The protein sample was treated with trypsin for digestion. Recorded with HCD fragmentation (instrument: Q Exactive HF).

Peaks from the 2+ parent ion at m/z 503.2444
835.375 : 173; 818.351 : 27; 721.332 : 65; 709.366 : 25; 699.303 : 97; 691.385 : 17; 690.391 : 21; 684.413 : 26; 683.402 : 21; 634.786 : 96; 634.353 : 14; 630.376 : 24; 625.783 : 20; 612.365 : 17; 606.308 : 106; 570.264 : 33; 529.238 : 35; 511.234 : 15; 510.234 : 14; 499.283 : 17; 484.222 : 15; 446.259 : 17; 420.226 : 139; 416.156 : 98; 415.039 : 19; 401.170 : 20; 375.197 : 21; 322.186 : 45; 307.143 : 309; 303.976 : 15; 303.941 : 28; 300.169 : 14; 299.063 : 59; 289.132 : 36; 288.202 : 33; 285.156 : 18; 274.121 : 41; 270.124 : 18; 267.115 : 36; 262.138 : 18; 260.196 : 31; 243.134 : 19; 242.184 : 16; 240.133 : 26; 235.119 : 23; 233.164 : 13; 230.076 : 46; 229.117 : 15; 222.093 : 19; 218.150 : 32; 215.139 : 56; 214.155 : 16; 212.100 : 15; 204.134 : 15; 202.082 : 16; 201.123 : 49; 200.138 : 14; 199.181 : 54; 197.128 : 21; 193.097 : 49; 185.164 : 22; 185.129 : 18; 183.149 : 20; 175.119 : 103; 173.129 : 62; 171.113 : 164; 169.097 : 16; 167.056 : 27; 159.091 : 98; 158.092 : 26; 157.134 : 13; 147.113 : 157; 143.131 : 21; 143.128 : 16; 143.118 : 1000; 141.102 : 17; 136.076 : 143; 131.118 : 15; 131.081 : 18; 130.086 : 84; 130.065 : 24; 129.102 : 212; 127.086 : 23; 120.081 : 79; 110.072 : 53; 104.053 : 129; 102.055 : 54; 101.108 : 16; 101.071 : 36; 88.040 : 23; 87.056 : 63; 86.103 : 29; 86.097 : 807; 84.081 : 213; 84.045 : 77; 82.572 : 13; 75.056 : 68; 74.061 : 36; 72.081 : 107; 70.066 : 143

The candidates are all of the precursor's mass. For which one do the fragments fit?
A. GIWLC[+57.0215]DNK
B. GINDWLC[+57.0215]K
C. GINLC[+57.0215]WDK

Which one? B, GINDWLC[+57.0215]K.

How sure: 99%
Ion assignments: 147.113 y1, 307.143 y2, 420.226 y3, 606.308 y4, 721.332 y5, 835.375 y6, 171.113 b2, 285.156 b3, 129.102 y1-H2O, 130.086 y1-NH3, 289.132 y2-H2O, 818.351 y6-NH3, 143.118 a2, 202.082 int ND-CO, 230.076 int ND, 274.121 int LC[+57.0215], 300.169 int WL, 416.156 int NDW, 529.238 int INDW, 84.081 imm K-NH3, 86.097 imm L/I, 87.056 imm N, 88.040 imm D, 101.108 imm K, 159.091 imm W